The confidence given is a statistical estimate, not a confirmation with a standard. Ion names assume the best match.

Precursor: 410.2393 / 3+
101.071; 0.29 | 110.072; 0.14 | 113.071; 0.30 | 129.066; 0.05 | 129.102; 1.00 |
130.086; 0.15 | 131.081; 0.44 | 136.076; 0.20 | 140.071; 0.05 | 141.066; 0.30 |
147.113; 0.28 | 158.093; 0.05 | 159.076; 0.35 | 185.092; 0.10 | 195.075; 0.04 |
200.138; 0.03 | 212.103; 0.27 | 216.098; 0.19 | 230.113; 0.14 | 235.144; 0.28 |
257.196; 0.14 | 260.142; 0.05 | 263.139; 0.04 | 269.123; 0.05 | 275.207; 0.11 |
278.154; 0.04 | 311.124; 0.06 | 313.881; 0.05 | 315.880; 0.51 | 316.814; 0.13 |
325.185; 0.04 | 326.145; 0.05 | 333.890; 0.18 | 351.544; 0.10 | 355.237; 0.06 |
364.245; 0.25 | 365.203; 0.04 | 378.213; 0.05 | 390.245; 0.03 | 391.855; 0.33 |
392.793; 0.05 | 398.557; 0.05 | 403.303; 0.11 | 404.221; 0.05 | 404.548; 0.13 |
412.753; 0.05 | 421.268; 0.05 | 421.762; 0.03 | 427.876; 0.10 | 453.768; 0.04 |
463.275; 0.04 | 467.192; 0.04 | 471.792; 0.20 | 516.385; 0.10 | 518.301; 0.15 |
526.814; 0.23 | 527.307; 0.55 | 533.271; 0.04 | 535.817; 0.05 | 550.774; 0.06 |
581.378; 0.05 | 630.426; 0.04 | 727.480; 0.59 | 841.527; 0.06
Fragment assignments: y1 +K = 147.113 | y2 +K = 275.207 | y3 +K = 403.303 | y4 +I = 516.385 | y5 +N = 630.426 | y6 +P = 727.480 | y6²⁺ = 364.245 | y7 +N = 841.527 | y7²⁺ = 421.268 | y8²⁺ +T = 471.792 | y9²⁺ +Q = 535.817 | b2 +GT = 159.076 | y1-H2O = 129.102 | y1-NH3 = 130.086 | y2-H2O = 257.196 | y7-NH3²⁺ = 412.753 | y8-NH3²⁺ = 463.275 | y9-H2O²⁺ = 526.814 | y9-NH3²⁺ = 527.307 | b2-H2O = 141.066 | b3-H2O = 269.123 | a2 = 131.081 | int NP = 212.103 | int TN = 216.098 | int TQ = 230.113 | int PNI = 325.185 | int NPN = 326.145 | int PNIKK = 581.378 | imm(Q) = 101.071
Top hit: GTQTNPNIKKK
Confidence in the match: 99%
Molecular formula: C52H93N17O17; Precursor error: +2.1 ppm; Bond coverage: 9 of 10; Species: Homo sapiens; Precursor neutral mass: 1227.696 Da; Order not shown by the fragments: G1-T2

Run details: Species sampled: Homo sapiens. Sample details: strain: SUP-B15; material: cells; extract: HLA class I bound peptides (immunoprecipitation); method: Q Exactive. The technique used to fragment the peptides was HCD.